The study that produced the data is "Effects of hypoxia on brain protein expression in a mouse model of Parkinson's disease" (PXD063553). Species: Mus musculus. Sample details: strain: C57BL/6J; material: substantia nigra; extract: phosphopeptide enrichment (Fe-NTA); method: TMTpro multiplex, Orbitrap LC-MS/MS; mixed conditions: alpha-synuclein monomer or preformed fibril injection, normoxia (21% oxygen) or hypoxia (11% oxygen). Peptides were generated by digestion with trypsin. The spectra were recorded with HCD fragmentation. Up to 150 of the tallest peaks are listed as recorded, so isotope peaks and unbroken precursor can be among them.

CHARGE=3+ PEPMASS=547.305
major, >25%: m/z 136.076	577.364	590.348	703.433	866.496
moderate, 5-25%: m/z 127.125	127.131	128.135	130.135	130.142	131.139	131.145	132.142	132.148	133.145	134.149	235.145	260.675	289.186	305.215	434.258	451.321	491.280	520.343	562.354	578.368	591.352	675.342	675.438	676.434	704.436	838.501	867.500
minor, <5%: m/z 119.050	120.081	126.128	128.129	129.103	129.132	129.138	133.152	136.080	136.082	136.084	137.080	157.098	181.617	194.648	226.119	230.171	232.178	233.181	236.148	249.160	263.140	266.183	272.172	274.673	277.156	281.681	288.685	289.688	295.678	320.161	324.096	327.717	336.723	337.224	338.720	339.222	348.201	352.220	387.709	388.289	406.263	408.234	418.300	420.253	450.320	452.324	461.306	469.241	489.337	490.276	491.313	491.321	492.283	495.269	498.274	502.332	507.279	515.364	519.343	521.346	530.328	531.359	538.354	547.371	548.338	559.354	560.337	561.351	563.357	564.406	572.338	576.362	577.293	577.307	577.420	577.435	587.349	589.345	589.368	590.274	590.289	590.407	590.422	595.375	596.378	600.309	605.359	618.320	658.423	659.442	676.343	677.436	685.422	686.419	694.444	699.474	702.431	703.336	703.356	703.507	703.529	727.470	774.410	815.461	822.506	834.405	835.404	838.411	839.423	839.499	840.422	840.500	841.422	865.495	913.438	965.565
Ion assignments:
| m/z | ion |
|---|---|
| 451.321 | y1 |
| 618.320 | y2 |
| 675.342 | y3 |
| 774.410 | y4 |
| 387.709 | y4²⁺ |
| 469.241 | y5²⁺ |
| 434.258 | b1 |
| 491.280 | b2 |
| 590.348 | b3 |
| 703.433 | b4 |
| 866.496 | b5 |
| 965.565 | b6 |
| 520.343 | y2-H3PO4 |
| 600.309 | y2-H2O |
| 260.675 | y2-H3PO4²⁺ |
| 577.364 | y3-H3PO4 |
| 289.186 | y3-H3PO4²⁺ |
| 676.434 | y4-H3PO4 |
| 338.720 | y4-H3PO4²⁺ |
| 420.253 | y5-H3PO4²⁺ |
| 572.338 | b3-H2O |
| 685.422 | b4-H2O |
| 406.263 | a1 |
| 562.354 | a3 |
| 675.438 | a4 |
| 838.501 | a5 |
| 129.103 | internal-GV-CO |
| 157.098 | internal-GV |
| 235.145 | internal-YV-CO |
| 249.160 | internal-LY-CO |
| 263.140 | internal-YV |
| 277.156 | internal-LY |
| 320.161 | internal-YVG |
| 324.096 | internal-VGS(ph) |
| 136.076 | immonium Y |
| 305.215 | tag ion |
| 126.128 | tag reporter |
| 127.125 | tag reporter |
| 127.131 | tag reporter |
| 128.129 | tag reporter |
| 128.135 | tag reporter |
| 129.132 | tag reporter |
| 129.138 | tag reporter |
| 130.135 | tag reporter |
| 130.142 | tag reporter |
| 131.139 | tag reporter |
| 131.145 | tag reporter |
| 132.142 | tag reporter |
| 132.148 | tag reporter |
| 133.145 | tag reporter |
| 133.152 | tag reporter |
| 134.149 | tag reporter |
| 236.148 | internal-YV-CO+i |
| 289.688 | y3-H3PO4²⁺+i |
| 339.222 | y4-H3PO4²⁺+i |
| 452.324 | y1+i |
| 492.283 | b2+i |
| 521.346 | y2-H3PO4+i |
| 563.357 | a3+i |
| 578.368 | y3-H3PO4+i |
| 591.352 | b3+i |
| 676.343 | y3+i |
| 677.436 | y4-H3PO4+i |
| 686.419 | b4-H2O+i |
| 704.436 | b4+i |
| 839.499 | a5+i |
| 840.500 | a5+2i |
| 867.500 | b5+i |
Call: (tmtpro)-EGVLYVGS(ph)K(tmtpro)
Match confidence: 0.99
Not ruled out: none
Modifications: a TMTpro tag on the N-terminus, phosphorylation on S8 and a TMTpro tag on K9; Calculated monoisotopic mass: 1638.8879 Da; Explained intensity: 89%; Observed mass: 1638.893 Da; Stretches of unproven order: none